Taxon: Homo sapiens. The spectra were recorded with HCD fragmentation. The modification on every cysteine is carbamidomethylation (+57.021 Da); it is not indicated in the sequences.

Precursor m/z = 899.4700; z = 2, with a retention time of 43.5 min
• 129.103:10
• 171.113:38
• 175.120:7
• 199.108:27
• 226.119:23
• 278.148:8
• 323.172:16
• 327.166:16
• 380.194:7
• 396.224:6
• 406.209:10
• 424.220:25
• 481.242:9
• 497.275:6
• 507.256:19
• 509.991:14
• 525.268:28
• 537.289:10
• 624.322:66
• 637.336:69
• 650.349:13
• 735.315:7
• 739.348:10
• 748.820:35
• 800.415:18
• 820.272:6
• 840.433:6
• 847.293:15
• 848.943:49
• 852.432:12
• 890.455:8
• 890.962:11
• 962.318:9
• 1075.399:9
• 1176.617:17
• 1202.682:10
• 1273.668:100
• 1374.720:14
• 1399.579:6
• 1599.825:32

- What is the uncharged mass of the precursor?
  Result 1796.925 Da; calc: (m/z − 1.00728) × 2.

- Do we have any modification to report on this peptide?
  None to report.

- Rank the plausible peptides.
  TPPQTPPQVLDSPHQR [0.99]

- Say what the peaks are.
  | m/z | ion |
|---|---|
| 171.113 | a(2) |
| 175.120 | y(1) |
| 199.108 | b(2) |
| 226.119 | int(PQ) |
| 278.148 | b(3)-H2O |
| 323.172 | int(PPQ) |
| 327.166 | int(PQT) |
| 396.224 | a(4) |
| 406.209 | b(4)-H2O |
| 424.220 | b(4) |
| 497.275 | a(5) |
| 507.256 | b(5)-H2O |
| 525.268 | b(5) |
| 537.289 | y(4) |
| 624.322 | y(5) |
| 637.336 | y(11)^2 |
| 650.349 | int(PPQVLD) |
| 739.348 | y(6) |
| 800.415 | y(14)^2 |
| 840.433 | y(15)-NH3^2 |
| 848.943 | y(15)^2 |
| 852.432 | y(7) |
| 890.455 | prec-H2O^2 |
| 890.962 | prec-NH3^2 |
| 1176.617 | y(10) |
| 1273.668 | y(11) |
| 1374.720 | y(12) |
| 1599.825 | y(14) |

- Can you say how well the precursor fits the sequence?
  Calc. m/z 899.4657, error +4.7 ppm.

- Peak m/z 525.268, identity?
  The identity of the m/z 525.268 peak is b(5): the first 5 residues (TPPQT), charge 1+.

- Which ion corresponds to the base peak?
  Ion: y(11). m/z: 1273.668. Corresponds to the last 11 residues (PPQVLDSPHQR), charge 1+.

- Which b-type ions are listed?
  b2, b4 and b5.